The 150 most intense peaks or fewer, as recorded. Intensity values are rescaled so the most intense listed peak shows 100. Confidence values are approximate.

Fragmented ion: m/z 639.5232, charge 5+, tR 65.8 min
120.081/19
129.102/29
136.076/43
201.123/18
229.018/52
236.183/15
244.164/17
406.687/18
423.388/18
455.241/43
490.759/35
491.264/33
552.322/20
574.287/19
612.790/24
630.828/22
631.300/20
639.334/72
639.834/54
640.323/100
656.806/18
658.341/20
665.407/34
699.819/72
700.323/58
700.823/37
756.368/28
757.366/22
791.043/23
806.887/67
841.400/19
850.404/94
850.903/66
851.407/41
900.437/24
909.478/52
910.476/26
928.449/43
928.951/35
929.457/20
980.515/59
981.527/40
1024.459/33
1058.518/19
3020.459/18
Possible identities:
* RPQAVIEDAVATSGVSTLSSTVSHDSQSAHR (90%)
Molecular formula: C131H217N43O50
Error: +1.1 ppm
Share of listed intensity explained: 62%
Backbone bonds with an ion: 11 of 30
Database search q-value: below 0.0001
Residues whose order the peaks leave open: R1-V5, E7-D8, V10-S13, G14-V15, T21-V22, S23-R31
Fragment ions: 1024.46 -> y9 | 612.79 -> y11++ +TV | 699.82 -> y13++ +SS | 756.37 -> y14++ +L | 806.89 -> y15++ +T | 850.40 -> y16++ +S | 928.45 -> y18++ +GV | 552.32 -> b5 | 665.41 -> b6 +I | 909.48 -> b8 +ED | 455.24 -> b8++ | 980.52 -> b9 +A | 490.76 -> b9++ | 841.40 -> y16-H2O++ | 3020.46 -> y30-NH3 | 201.12 -> int LS | 491.26 -> b9++ iso1 | 700.32 -> y13++ iso1 | 700.82 -> y13++ iso2 | 850.90 -> y16++ iso1 | 851.41 -> y16++ iso2 | 910.48 -> b8 iso1 | 928.95 -> y18++ iso1 | 929.46 -> y18++ iso2 | 981.53 -> b9 iso1

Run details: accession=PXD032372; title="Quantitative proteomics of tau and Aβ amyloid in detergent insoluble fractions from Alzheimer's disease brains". Taxon: Homo sapiens. Experimental condition: material: frontal cortex; clinical group: Alzheimer's disease. The digesting enzyme was trypsin. Note that the data were acquired on Orbitrap Eclipse with HCD fragmentation.